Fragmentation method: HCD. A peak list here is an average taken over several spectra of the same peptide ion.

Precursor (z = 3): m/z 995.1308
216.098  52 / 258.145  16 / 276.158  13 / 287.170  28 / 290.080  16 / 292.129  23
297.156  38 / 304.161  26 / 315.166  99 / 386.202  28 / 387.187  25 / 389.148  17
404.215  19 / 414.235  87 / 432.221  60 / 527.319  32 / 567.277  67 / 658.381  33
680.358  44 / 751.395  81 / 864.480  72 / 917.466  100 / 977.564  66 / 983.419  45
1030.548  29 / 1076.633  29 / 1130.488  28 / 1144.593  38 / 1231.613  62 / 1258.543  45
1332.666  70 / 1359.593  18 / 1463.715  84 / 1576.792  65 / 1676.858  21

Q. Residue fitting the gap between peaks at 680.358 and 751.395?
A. For a gap of 71.037, the match is alanine (A), with residue mass 71.037.

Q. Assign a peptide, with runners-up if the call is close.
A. AEYGDRYQFQTGSDC(+57.02)EVILALYQEK
Match confidence: 99%

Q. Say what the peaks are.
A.
  258.145 y2-H2O
  276.158 y2
  290.080 C(+57.02)E internal
  292.129 YQ internal
  386.202 y3-H2O
  387.187 y3-NH3
  389.148 C(+57.02)EV internal
  404.215 y3
  567.277 y4
  680.358 y5
  751.395 y6
  864.480 y7
  977.564 y8
  983.419 b8
  1076.633 y9
  1130.488 b9
  1258.543 b10
  1359.593 b11
  1463.715 y12-NH3